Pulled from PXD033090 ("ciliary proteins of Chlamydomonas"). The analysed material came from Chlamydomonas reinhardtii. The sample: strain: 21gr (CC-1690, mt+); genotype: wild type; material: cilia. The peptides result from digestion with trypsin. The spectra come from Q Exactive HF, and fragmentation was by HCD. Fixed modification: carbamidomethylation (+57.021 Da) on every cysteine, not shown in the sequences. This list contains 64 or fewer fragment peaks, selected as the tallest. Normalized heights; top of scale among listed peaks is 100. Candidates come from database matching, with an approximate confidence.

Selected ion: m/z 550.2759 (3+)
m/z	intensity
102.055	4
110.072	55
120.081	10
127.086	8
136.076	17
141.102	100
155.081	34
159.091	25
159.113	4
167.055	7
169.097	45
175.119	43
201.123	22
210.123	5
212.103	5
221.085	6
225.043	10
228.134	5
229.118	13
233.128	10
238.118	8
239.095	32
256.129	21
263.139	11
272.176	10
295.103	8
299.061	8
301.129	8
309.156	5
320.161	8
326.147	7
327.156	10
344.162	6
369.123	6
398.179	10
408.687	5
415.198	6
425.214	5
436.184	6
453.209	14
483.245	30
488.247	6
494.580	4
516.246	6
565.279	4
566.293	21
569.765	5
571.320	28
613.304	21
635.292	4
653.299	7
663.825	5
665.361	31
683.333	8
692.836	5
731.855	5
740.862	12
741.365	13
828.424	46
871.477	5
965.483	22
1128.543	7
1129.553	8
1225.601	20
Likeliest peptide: PAPGTPYHYVIYDR (99%)
Mods: none | Error: +0.8 ppm | Backbone bonds with an ion: 10 of 13 | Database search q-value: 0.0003 | Protein: Uncharacterized protein (CHLRE_12g495250v5, A0A2K3D212) | Protein positions: 164-177 | Precursor neutral mass: 1647.806 Da
Assignments: 175.119 y1 +R, 453.209 y3 +YD, 566.293 y4 +I, 665.361 y5 +V, 828.424 y6 +Y, 965.483 y7 +H, 483.245 y7^2, 1128.543 y8 +Y, 1225.601 y9 +P, 613.304 y9^2, 663.825 y10^2 +T, 740.862 y12^2 +PG, 169.097 b2 +PA, 436.184 y3-NH3, 683.333 y11-H2O^2, 731.855 y12-H2O^2, 141.102 a2, 127.086 int. PG-CO, 155.081 int. PG, 238.118 int. PGT-H2O, 256.129 int. PGT, 263.139 int. YV, 301.129 int. YH, 398.179 int. PYH, 516.246 int. PGTPY, 653.299 int. PGTPYH, 110.072 imm(H), 136.076 imm(Y), 741.365 y12^2 13C, 1129.553 y8 13C